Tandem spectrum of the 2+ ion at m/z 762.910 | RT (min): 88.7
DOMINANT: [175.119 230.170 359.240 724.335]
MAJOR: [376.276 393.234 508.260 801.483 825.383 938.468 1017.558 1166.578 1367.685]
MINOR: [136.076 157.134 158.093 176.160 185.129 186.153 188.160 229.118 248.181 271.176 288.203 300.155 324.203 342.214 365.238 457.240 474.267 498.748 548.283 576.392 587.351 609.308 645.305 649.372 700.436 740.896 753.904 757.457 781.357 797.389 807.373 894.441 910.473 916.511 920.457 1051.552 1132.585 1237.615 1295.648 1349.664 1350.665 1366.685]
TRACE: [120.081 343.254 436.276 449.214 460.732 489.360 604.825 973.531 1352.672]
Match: [TMT6plex]-YDTDTLIDALR
ID confidence: very strong
Not ruled out: none
PTMs: a TMT 6/10/11-plex tag on the N-terminus | Elemental formula: C64[13C]4H110N15[15N]O23 | Explained intensity: 79% | Bonds covered: 10 of 10 | Observed mass: 1523.805 Da | Stretches of unproven order: none
Fragment ions:
  175.119 y1
  288.203 y2
  359.240 y3
  474.267 y4
  587.351 y5
  700.436 y6
  801.483 y7
  916.511 y8
  1017.558 y9
  1132.585 y10
  393.234 b1
  508.260 b2
  609.308 b3
  724.335 b4
  825.383 b5
  938.468 b6
  1051.552 b7
  1166.578 b8
  1237.615 b9
  158.093 y1-17
  271.176 y2-17
  342.214 y3-17
  457.240 y4-17
  807.373 b5-18
  920.457 b6-18
  365.238 a1
  797.389 a5
  910.473 a6
  753.904 prec-18(2+)
  157.134 int(AL-28)
  185.129 int(AL)
  229.118 int(ID)
  300.155 int(IDA)
  136.076 imm. Y
  230.170 intact tag

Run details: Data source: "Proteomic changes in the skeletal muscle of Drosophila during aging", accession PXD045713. Organism: Drosophila melanogaster. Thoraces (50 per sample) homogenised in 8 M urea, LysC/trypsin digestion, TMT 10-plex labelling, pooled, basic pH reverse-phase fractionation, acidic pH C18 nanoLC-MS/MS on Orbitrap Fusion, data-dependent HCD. The proteins were cleaved with trypsin. Spectra were recorded on Orbitrap Fusion using HCD fragmentation.